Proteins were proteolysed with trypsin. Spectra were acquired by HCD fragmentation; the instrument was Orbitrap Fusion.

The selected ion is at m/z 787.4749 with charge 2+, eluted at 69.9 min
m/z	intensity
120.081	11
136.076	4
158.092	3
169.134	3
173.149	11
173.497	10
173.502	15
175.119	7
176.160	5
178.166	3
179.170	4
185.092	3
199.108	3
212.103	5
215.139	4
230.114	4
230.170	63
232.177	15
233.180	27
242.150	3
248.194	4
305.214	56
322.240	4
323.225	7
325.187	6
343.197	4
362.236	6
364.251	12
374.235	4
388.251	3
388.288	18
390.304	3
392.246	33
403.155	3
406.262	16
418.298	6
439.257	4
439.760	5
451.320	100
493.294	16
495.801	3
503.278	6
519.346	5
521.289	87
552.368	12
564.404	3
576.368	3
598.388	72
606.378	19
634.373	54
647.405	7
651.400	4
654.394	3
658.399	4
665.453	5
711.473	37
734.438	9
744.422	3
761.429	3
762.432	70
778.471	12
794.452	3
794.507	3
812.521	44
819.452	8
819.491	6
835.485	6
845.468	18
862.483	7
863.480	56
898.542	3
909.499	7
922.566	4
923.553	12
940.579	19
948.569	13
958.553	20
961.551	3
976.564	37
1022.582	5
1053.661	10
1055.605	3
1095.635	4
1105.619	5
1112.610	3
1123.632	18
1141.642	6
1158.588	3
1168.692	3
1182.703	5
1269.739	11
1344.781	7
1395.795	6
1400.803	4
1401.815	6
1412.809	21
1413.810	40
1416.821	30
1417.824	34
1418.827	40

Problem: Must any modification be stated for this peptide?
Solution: Yes. The peptide carries the following: a TMTpro tag on the N-terminus and a TMTpro tag on K8.

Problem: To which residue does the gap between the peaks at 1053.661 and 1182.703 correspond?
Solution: The spacing comes out at 129.042. That corresponds to glutamate (E), residue mass 129.043.

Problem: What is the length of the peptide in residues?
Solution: A total of 8 residues.

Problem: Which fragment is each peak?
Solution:
  120.081 Imm-F
  212.103 int(QT-H2O)
  215.139 int(TL)
  230.114 int(QT)
  242.150 int(IQ)
  305.214 tag ion
  325.187 int(IQT-H2O)
  343.197 int(IQT)
  364.251 a1
  392.246 b1
  451.320 y1
  493.294 a2
  503.278 b2-H2O
  521.289 b2
  598.388 y2
  606.378 a3
  634.373 b3
  711.473 y3
  734.438 a4
  744.422 b4-H2O
  762.432 b4
  778.471 precursor-H2O++
  794.507 y4-H2O
  812.521 y4
  835.485 a5
  845.468 b5-H2O
  863.480 b5
  922.566 y5-H2O
  923.553 y5-NH3
  940.579 y5
  948.569 a6
  958.553 b6-H2O
  976.564 b6
  1053.661 y6
  1095.635 a7
  1105.619 b7-H2O
  1123.632 b7
  1182.703 y7

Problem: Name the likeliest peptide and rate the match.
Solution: [TMTpro]-SEIQTLFK[TMTpro]
Match confidence: 99%
Other candidates: -

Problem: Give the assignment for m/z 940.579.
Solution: You are looking at y5 at m/z 940.579, which corresponds to the last 5 residues (QTLFK), charge 1+.

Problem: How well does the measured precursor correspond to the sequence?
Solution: The expected m/z is 787.4759, making the error -1.3 ppm.

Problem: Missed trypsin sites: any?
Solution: Zero missed sites.